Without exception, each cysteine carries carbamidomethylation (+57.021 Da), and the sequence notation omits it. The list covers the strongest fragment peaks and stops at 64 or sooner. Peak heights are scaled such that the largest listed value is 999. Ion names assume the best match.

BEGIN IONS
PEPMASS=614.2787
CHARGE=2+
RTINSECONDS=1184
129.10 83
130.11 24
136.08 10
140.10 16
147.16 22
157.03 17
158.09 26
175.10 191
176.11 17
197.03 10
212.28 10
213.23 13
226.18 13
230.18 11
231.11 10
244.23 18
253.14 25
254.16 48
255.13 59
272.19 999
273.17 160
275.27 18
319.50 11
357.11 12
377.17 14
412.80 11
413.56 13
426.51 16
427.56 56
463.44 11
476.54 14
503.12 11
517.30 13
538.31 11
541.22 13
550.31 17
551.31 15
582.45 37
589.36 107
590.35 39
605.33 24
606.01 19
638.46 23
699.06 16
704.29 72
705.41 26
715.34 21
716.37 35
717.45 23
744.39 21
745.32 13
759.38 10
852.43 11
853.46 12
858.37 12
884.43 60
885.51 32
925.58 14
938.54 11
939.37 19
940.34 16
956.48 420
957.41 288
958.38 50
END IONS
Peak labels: 158.09 = y1-NH3+; 175.10 = y1+; 253.14 = b2+; 254.16 = y2-H2O+; 255.13 = y2-NH3+; 272.19 = y2+; 605.33 = prec-H2O++; 716.37 = a6+; 744.39 = b6+; 745.32 = b6+ 13C; 956.48 = b8+; 957.41 = b8+ 13C
Leading candidate: HDDYGRPDPR (fairly confident, 90%)
PTMs: none
Calculated mass: 1226.5428 Da
Explained intensity: 62%

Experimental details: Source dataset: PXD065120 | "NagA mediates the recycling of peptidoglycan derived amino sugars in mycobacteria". Source organism: Mycolicibacterium smegmatis. The protease here was trypsin. MS used: Orbitrap Fusion. Expect fragment mass errors of up to 0.5 m/z.